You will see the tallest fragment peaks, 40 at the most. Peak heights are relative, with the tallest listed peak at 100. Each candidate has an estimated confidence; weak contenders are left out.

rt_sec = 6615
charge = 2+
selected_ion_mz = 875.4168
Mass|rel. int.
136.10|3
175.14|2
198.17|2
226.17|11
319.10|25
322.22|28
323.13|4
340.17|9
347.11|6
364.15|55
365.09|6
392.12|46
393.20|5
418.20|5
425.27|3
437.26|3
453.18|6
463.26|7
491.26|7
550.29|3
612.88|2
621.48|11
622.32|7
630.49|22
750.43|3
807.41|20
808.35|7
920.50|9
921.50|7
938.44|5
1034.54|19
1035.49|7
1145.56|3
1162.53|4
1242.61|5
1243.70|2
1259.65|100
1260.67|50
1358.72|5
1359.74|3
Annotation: 175.14 -> y1 +R, 322.22 -> y2 +F, 437.26 -> y3 +D, 550.29 -> y4 +L, 750.43 -> y6 +EA, 807.41 -> y7 +G, 920.50 -> y8 +L, 1034.54 -> y9 +N, 1162.53 -> y10 +Q, 1259.65 -> y11 +P, 630.49 -> y11++, 1358.72 -> y12 +V, 392.12 -> b2 +C[+125.0477]Y, 491.26 -> b3 +V, 1145.56 -> y10-NH3, 1242.61 -> y11-NH3, 364.15 -> a2, 463.26 -> a3, 621.48 -> y5 or y11-H2O++, 136.10 -> Imm-Y, 393.20 -> b2 13C, 808.35 -> y7 13C, 1035.49 -> y9 13C, 1243.70 -> y11-NH3 13C, 1260.67 -> y11 13C, 1359.74 -> y12 13C
Likeliest peptide: C[+125.0477]YVPQNLGEALDFR - 99%
Modified residues: N-ethylmaleimide on C1 | Molecular formula: C78H116N20O24S | Monoisotopic mass: 1748.8192 Da | Share of listed intensity explained: 81% | Bonds covered: 11 of 13 | Source protein: Actin-like protein 8 (ACTL8, Q9H568) | Observed mass: 1748.819 Da | Residues whose order the peaks leave open: C1-Y2, E9-A10

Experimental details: Species in the dataset: Homo sapiens and Mus musculus. The study asks whether disrupting selenocysteine metabolism upstream of GPX4 drives oxidative cell death, measuring protein S-cysteinylation. PSTK-knockout human HT-1080 cells and Txnrd1-knockout mouse Pfa1 cells were treated with or without buthionine sulfoximine to deplete glutathione, in the presence of liproxstatin-1, and cysteinylated, NEM-capped and unmodified cysteines were quantified in the same run. Recorded for this sample: extract: in-gel tryptic digest. enzyme=trypsin. Instrument and fragmentation method: Orbitrap Fusion Lumos, HCD. Fragment tolerance: 0.5 m/z.